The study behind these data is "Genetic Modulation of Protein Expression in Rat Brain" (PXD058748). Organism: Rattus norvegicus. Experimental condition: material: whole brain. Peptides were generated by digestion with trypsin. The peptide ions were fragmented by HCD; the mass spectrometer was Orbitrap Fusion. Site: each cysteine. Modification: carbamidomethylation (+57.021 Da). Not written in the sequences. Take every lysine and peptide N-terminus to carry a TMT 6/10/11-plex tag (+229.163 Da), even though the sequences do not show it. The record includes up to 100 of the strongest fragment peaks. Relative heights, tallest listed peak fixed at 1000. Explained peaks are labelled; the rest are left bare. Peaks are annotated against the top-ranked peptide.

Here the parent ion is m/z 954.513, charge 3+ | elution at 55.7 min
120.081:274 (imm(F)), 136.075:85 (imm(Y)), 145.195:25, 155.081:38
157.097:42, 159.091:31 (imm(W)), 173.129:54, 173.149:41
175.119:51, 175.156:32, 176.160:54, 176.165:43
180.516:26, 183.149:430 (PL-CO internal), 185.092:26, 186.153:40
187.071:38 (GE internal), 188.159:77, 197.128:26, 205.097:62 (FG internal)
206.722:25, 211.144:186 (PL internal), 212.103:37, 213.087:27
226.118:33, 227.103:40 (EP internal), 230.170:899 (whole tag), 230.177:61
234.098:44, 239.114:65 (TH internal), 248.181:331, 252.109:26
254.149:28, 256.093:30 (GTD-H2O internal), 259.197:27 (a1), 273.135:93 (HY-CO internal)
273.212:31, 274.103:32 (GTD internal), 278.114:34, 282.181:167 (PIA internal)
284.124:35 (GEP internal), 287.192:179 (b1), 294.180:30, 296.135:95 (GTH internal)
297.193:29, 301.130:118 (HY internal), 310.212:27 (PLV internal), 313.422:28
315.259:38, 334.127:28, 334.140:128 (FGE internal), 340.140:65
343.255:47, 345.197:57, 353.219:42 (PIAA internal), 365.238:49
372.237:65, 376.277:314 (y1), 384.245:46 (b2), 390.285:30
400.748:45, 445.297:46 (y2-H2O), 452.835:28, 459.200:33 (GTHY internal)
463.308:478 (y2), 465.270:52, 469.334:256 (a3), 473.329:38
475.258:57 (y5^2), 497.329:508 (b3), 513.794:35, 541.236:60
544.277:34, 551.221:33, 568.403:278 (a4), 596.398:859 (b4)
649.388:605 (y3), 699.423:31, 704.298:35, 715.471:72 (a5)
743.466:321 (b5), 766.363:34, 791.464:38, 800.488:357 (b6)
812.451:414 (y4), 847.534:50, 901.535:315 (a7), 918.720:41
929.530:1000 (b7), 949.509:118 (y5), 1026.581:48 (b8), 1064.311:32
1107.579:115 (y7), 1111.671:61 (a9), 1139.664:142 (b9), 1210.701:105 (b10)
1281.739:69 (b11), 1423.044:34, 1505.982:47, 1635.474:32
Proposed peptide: GPLVFGEPIAASLGTDGTHYWSK - 0.99
Molecular formula: C127[13C]8H203N29[15N]2O37; Intensity explained: 80%; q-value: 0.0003; Species: Rattus norvegicus; Measured neutral mass: 2860.517 Da